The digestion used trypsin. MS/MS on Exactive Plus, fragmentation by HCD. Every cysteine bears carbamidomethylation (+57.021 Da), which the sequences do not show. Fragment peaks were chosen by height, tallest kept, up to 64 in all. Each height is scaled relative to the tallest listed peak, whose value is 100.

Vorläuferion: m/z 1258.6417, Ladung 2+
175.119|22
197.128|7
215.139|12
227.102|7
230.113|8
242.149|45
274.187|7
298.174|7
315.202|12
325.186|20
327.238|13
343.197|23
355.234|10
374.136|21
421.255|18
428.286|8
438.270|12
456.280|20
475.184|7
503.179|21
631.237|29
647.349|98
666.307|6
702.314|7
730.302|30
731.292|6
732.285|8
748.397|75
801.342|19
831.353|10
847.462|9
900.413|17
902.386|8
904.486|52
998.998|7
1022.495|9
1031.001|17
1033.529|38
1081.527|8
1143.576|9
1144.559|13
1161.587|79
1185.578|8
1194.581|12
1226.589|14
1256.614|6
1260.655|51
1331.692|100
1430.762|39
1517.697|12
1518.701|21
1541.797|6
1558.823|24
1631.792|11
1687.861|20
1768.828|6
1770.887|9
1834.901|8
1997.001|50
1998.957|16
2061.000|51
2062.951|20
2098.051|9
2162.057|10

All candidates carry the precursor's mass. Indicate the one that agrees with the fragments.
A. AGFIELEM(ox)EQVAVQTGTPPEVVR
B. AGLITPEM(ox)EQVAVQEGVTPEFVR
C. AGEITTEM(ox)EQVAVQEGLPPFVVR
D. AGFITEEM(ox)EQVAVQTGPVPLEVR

The answer is B. Totals of matched b and y ions: 2 for A, 24 for B, 2 for C and 2 for D.

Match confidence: very high
Peaks accounted for: y(1) +R (175.119); y(2) +V (274.187); y(3) +F (421.255); y(5) +PE (647.349); y(6) +T (748.397); y(7) +V (847.462); y(8) +G (904.486); y(9) +E (1033.529); y(10) +Q (1161.587); y(11) +V (1260.655); y(12) +A (1331.692); y(13) +V (1430.762); y(14) +Q (1558.823); y(15) +E (1687.861); y(16) +M(ox) (1834.901); y(18) +PE (2061.000); y(18)²⁺ (1031.001); y(19) +T (2162.057); y(19)²⁺ (1081.527); b(3) +AGL (242.149); b(4) +I (355.234); b(5) +T (456.280); b(11) (1185.578); b(12) +A (1256.614); y(10)-H2O (1143.576); y(10)-NH3 (1144.559); y(14)-NH3 (1541.797); y(18)-CH4SO (1997.001); y(18)-CH4SO²⁺ (998.998); y(18)-NH3²⁺ (1022.495); y(19)-CH4SO (2098.051); b(5)-H2O (438.270); a(4) (327.238); a(5) (428.286); internal IT-H2O (197.128); internal IT (215.139); internal PE (227.102); internal VTP (298.174); internal PEM(ox) (374.136); internal TPEM(ox) (475.184); internal PEM(ox)E (503.179); internal PEM(ox)EQ (631.237); internal PEM(ox)EQV (730.302)